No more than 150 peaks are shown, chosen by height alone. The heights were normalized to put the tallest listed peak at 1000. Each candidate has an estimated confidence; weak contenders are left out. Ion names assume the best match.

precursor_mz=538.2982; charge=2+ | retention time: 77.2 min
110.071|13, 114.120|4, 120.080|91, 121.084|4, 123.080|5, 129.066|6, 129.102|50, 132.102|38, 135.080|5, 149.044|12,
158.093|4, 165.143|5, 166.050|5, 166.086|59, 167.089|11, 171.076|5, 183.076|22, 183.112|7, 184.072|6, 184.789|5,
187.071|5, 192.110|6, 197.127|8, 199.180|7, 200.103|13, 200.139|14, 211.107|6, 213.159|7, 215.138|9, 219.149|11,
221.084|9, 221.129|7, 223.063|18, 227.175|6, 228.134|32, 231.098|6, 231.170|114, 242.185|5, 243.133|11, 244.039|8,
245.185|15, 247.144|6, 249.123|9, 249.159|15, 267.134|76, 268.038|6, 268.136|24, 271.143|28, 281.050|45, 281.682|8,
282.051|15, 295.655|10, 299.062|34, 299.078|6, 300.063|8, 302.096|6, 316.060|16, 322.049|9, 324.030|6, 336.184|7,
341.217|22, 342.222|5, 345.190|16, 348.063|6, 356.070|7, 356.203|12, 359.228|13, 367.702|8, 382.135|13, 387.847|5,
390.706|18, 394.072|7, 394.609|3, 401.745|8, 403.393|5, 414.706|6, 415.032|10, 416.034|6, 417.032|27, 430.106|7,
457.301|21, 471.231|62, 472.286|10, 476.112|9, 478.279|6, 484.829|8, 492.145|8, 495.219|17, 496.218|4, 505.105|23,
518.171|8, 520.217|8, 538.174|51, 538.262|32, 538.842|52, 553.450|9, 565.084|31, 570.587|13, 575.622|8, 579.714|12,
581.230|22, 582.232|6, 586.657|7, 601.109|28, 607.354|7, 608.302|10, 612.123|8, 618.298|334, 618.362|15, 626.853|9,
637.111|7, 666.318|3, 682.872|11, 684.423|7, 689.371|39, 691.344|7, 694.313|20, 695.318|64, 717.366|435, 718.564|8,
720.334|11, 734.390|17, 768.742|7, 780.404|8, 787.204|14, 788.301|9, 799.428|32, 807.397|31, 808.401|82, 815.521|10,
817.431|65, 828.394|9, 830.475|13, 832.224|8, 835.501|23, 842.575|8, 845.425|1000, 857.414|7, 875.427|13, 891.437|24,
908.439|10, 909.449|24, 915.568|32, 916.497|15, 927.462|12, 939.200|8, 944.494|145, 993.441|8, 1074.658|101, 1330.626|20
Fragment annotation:
mz,ion
132.10,y(1)
231.17,y(2)
359.23,y(3)
356.20,b(3)
471.23,b(4)
618.30,b(5)
717.37,b(6)
845.43,b(7)
944.49,b(8)
213.16,y(2)-H2O
341.22,y(3)-H2O
828.39,b(7)-NH3
414.71,b(7)-NH3^2
927.46,b(8)-NH3
689.37,a(6)
817.43,a(7)
916.50,a(8)
187.07,AD internal
200.14,VQ-CO internal
219.15,FV-CO internal
228.13,VQ internal
247.14,FV internal
120.08,F immonium
121.08,F immonium iso1
342.22,y(3)-H2O iso1
ID: RQADFVQVL (very high, 99%)
Mods: none | Calculated monoisotopic mass: 1074.5822 Da | Precursor error: -0.3 ppm | Backbone bonds with an ion: 6 of 8 | Precursor neutral mass: 1074.582 Da
Looks chimeric with: AQDEHLITF/2 at m/z 537.27, with y(1) 166.09, b(2) 200.10, y(2) 267.13, b(5) 581.23, b(6) 694.31, b(7) 807.40, b(8) 908.44

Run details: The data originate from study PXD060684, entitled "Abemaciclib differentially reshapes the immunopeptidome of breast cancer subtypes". Organism: Homo sapiens. The sample: strain: CAMA-1; material: cell line; health: breast adenocarcinoma (HR+); treatment: abemaciclib. The workflow contained no protease digestion step. The mass spectrometer used for acquisition was LTQ FT.